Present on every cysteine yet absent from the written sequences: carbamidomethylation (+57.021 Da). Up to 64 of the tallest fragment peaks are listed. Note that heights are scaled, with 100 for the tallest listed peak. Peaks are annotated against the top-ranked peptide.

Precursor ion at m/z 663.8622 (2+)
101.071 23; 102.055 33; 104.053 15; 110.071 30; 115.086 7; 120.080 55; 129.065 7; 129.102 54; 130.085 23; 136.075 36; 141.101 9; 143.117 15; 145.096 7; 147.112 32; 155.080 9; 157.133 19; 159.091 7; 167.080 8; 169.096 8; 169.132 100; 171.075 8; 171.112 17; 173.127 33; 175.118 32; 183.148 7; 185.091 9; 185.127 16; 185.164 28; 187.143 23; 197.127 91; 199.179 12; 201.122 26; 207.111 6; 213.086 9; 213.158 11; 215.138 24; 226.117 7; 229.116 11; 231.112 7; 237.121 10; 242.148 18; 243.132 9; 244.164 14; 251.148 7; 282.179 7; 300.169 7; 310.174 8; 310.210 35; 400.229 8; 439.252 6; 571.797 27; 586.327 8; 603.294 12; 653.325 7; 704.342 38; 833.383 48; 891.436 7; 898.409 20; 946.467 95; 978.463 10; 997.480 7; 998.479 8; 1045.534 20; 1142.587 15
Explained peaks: y1 +R 175.12 | y4 +QNW 603.29 | y5 +T 704.34 | y6 +E 833.38 | y7 +L 946.47 | y8 +V 1045.53 | y9 +P 1142.59 | y9^2+ 571.80 | b2 +LA 185.13 | b3 +P 282.18 | a2 157.13 | int PVL 310.21 | int PVLE 439.25 | imm(Q) 101.07 | imm(E) 102.06 | imm(W) 159.09
Top candidate: LAPVLETQNWR (0.99)
Modified residues: none
Chemical formula: C60H95N17O17
Precursor error: +0.5 ppm
Protein match: Nuclear factor of kappa light polypeptide gene enhancer in B-cells inhibitor, epsilon (NFKBIE, A0A671UGJ8)
Residues: 201-211
Observed mass: 1325.710 Da

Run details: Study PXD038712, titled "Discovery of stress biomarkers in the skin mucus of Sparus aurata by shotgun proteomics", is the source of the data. The sample under study is from Sparus aurata. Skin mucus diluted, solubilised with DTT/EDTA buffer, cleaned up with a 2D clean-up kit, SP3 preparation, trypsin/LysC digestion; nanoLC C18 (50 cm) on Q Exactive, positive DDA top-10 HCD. The sample: material: skin mucus; treatment: hypoxia. The proteins had been digested by trypsin. The peptides were measured on Q Exactive.